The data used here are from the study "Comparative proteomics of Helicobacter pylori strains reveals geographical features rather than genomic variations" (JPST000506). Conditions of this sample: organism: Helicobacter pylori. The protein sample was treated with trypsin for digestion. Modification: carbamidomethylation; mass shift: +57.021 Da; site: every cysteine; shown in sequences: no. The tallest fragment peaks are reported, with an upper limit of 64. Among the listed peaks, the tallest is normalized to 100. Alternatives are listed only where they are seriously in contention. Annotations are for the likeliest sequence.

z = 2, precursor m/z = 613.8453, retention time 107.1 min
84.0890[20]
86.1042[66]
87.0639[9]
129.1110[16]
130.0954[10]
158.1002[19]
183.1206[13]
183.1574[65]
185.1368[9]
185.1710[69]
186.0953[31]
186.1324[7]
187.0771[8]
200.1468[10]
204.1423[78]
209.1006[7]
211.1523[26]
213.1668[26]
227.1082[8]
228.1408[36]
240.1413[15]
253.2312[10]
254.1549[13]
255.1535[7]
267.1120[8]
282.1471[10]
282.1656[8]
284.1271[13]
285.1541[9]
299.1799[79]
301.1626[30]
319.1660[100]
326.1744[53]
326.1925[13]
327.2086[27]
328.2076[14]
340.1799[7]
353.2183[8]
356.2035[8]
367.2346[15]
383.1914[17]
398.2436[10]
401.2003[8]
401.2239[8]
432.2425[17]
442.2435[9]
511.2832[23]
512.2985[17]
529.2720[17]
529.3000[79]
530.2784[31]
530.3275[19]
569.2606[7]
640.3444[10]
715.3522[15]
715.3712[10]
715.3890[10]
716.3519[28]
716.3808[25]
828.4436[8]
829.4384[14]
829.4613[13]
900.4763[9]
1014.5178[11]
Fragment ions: no assignments
Call: unknown